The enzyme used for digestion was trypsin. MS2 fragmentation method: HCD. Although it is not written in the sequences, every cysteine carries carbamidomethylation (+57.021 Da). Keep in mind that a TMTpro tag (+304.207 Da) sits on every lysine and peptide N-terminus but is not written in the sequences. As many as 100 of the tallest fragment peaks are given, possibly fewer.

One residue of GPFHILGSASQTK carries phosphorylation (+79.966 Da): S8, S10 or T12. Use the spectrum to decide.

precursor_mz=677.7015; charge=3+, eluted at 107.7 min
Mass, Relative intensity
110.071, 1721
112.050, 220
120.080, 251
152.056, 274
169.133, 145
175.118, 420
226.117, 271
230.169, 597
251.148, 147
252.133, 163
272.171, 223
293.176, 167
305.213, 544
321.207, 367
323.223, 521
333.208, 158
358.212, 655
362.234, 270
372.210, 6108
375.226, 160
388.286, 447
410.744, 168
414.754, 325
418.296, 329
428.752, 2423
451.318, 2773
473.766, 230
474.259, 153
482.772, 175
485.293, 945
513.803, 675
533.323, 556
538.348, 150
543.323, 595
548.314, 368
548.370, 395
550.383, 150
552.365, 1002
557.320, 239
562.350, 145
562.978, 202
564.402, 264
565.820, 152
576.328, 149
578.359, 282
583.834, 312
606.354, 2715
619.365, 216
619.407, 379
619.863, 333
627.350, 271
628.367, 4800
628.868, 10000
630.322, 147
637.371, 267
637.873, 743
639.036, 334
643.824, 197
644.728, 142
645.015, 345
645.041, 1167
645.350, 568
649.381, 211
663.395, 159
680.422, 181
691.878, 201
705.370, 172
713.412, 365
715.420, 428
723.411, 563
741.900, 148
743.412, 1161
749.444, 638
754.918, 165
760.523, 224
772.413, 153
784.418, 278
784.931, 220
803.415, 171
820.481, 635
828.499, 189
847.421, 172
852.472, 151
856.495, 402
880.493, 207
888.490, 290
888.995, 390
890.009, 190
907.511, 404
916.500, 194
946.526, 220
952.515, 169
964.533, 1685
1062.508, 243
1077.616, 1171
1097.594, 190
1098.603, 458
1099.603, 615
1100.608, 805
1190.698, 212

b8++ at 557.320 and y4 at 847.421: consistent with S10, not with S8. When tested against y2 at 552.365 and y3 at 680.422, the placement at S10 holds and the placement at T12 does not. The site is S10, that is, GPFHILGSAS[Phospho]QTK.

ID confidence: 98%
Fragment ions: 110.071 -> imm H, 120.080 -> imm F, 251.148 -> internal-HI, 305.213 -> intact tag, 362.234 -> b1, 372.210 -> b4++, 375.226 -> y4-H3PO4++, 410.744 -> y5-H3PO4++, 428.752 -> b5++, 451.318 -> y1, 482.772 -> y7-H3PO4++, 485.293 -> b6++, 513.803 -> b7++, 548.314 -> b8-H2O++, 552.365 -> y2, 557.320 -> b8++, 578.359 -> a3, 583.834 -> b9-H2O++, 606.354 -> b3, 627.350 -> b10-H3PO4++, 645.041 -> prec-H3PO4+++, 663.395 -> y3-NH3, 680.422 -> y3, 715.420 -> a4, 741.900 -> b12-H3PO4++, 743.412 -> b4, 749.444 -> y4-H3PO4, 820.481 -> y5-H3PO4, 828.499 -> a5, 847.421 -> y4, 856.495 -> b5, 907.511 -> y6-H3PO4, 964.533 -> y7-H3PO4, 1062.508 -> y7, 1077.616 -> y8-H3PO4, 1190.698 -> y9-H3PO4